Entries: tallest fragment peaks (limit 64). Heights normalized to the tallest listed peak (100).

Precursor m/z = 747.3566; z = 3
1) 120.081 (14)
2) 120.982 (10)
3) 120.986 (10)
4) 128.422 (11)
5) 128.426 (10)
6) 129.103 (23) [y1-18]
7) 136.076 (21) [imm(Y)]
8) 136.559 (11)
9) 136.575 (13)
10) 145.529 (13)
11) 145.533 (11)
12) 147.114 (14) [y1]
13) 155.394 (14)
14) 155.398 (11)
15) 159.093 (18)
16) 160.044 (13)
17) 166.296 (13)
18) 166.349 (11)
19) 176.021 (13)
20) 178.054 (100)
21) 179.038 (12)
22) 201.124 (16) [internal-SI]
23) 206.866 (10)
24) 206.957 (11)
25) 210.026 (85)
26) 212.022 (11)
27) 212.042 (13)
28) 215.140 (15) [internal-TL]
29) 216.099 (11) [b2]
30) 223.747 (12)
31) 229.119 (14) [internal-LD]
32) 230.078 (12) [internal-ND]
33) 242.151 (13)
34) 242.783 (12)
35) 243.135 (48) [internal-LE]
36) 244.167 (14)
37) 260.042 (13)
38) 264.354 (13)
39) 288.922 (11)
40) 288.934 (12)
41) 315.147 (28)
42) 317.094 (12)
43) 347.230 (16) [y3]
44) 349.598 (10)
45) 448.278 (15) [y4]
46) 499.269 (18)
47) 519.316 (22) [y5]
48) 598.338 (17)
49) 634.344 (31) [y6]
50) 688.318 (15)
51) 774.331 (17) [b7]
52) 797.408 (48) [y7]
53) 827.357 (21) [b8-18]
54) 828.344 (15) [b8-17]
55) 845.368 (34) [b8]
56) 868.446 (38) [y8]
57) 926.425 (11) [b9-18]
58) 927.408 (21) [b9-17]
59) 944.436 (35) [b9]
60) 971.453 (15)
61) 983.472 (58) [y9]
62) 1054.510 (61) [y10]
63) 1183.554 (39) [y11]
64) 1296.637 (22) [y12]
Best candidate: TNNDTLDAVLEADAYDATSIK
Estimated probability: 0.99
Elemental formula: C94H150N24O39
Matched intensity: 51%
Bond coverage: 14 of 20
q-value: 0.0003
Observed mass: 2239.048 Da
Order taken from the database: T1-N2, N3-D7, S19-I20

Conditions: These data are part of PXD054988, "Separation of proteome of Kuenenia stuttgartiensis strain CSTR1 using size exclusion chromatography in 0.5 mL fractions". Organism: Candidatus Kuenenia stuttgartensis. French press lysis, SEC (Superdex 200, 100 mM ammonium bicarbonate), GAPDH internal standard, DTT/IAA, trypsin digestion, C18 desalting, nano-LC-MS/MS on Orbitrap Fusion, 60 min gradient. Experimental condition: run type: fraction series; strain: CSTR1; material: cell extract; extract: size exclusion fraction F3 (0.5 mL); fraction: F3. The proteins underwent trypsin digestion. For these measurements the instrument was Orbitrap Fusion and fragmentation was done by HCD.